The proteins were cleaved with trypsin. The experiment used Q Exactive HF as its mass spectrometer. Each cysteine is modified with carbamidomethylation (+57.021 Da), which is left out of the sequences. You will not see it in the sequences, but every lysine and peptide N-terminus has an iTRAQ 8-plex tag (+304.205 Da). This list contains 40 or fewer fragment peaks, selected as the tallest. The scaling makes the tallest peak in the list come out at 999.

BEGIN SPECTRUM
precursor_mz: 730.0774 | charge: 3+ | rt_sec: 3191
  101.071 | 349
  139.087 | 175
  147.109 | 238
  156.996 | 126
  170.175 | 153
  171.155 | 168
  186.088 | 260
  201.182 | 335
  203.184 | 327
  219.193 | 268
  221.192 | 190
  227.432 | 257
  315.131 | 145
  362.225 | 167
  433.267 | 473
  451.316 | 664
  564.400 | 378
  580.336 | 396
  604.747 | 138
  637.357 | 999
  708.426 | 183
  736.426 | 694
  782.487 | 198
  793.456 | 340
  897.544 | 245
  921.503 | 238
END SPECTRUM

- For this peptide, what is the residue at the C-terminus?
  That is lysine (K).

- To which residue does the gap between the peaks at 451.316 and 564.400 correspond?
  Gap of 113.084 observed, consistent with residue mass 113.084 for leucine or isoleucine (L/I).

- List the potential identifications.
  GAFGVGQEQIDAFLK (prob. 0.99)

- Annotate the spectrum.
  Imm-Q at 101.071, GQ internal at 186.088, GQE internal at 315.131, b2+ at 433.267, y1+ at 451.316, y2+ at 564.400, b3+ at 580.336, b4+ at 637.357, a5+ at 708.426, b5+ at 736.426, b7+ at 921.503

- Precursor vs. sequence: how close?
  The deviation from the calculated m/z of 730.0789 is -2.1 ppm.

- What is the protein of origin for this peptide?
  CCR4-NOT transcription complex subunit 1 (CNOT1, A0A452E3Z9), residues 194 to 208.

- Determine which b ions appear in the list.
  b2, b3, b4, b5 and b7.

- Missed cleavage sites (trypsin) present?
  Count: 0.